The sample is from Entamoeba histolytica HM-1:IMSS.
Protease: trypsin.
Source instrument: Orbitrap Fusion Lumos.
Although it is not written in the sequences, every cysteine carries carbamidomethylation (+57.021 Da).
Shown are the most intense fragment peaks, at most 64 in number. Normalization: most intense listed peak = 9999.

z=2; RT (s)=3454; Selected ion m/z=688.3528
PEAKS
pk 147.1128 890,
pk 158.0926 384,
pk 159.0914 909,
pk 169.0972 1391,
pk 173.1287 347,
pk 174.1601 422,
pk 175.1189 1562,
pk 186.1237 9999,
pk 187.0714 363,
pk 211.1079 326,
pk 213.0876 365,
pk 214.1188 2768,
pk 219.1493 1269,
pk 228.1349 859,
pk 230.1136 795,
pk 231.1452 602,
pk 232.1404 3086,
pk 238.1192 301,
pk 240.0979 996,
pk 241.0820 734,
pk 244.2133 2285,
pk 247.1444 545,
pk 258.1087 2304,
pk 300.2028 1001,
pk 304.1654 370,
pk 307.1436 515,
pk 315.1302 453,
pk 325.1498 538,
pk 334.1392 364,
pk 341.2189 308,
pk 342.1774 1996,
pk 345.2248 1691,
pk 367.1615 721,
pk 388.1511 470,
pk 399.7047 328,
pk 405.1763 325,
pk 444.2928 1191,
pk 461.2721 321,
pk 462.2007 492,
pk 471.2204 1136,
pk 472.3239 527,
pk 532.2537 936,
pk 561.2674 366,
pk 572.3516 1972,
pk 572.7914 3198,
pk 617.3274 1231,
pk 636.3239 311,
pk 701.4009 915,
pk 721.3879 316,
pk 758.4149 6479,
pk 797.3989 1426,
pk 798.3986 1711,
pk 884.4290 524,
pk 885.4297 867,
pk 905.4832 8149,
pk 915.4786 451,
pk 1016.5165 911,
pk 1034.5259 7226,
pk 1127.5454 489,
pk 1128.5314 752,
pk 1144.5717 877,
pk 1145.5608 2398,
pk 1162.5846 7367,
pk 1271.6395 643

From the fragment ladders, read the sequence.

Precursor: m/z 688.3528; charge: 2+; neutral mass: 1374.691 Da.

Here is the y series, read from the C-terminus and starting from water plus a proton (19.018):
y1 175.1189: +156.1011 = R
y2 232.1404: +57.0215 = G
y3 345.2248: +113.0844 = L/I
y4 444.2928: +99.0680 = V
y5 572.3516: +128.0588 = Q
y6 701.4009: +129.0493 = E
y7 758.4149: +57.0140 = G
y8 905.4832: +147.0683 = F
y9 1034.5259: +129.0427 = E
y10 1162.5846: +128.0587 = Q
Taking the last y ion from MH+ leaves 213.11 = maybe G + R, or N + V; order not shown

b series, read from the N-terminus, beginning at a proton (1.007):
b2 214.1188: +213.1115 = maybe G + R, or N + V; order not shown
b3 342.1774: +128.0586 = Q
b4 471.2204: +129.0430 = E
b ion 1144.5717: +673.3513 = a gap, left open
What remains between the final b ion and the whole peptide (MH+, less water)? 213.12 = maybe G + R, or N + V; order not shown

Putting the steps together: {213.1115}QEFGEQVLGR. This is not a full sequence. Mass does not tell L from I, so L stands for either.

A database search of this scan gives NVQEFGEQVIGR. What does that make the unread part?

NV weighs 213.111, for the gap of 213.1115.
The whole peptide comes to 1374.689 Da, against 1374.691 measured.

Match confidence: 99%
Peak annotations:
m/z 158.09: y1-NH3
m/z 175.12: y1
m/z 186.12: a2
m/z 187.07: GE internal
m/z 214.12: b2
m/z 228.13: VQ internal
m/z 230.11: QE-CO internal
m/z 232.14: y2
m/z 240.10: QE-H2O internal
m/z 258.11: QE internal
m/z 315.13: GEQ internal
m/z 325.15: b3-NH3
m/z 334.14: EFG internal
m/z 341.22: QVI internal
m/z 342.18: b3
m/z 345.22: y3
m/z 405.18: QEF internal
m/z 444.29: y4
m/z 462.20: QEFG internal
m/z 471.22: b4
m/z 572.35: y5
m/z 572.79: y10-H2O++
m/z 701.40: y6
m/z 758.41: y7
m/z 905.48: y8
m/z 1016.52: y9-H2O
m/z 1034.53: y9
m/z 1127.55: b10-NH3
m/z 1144.57: b10
m/z 1145.56: y10-NH3
m/z 1162.58: y10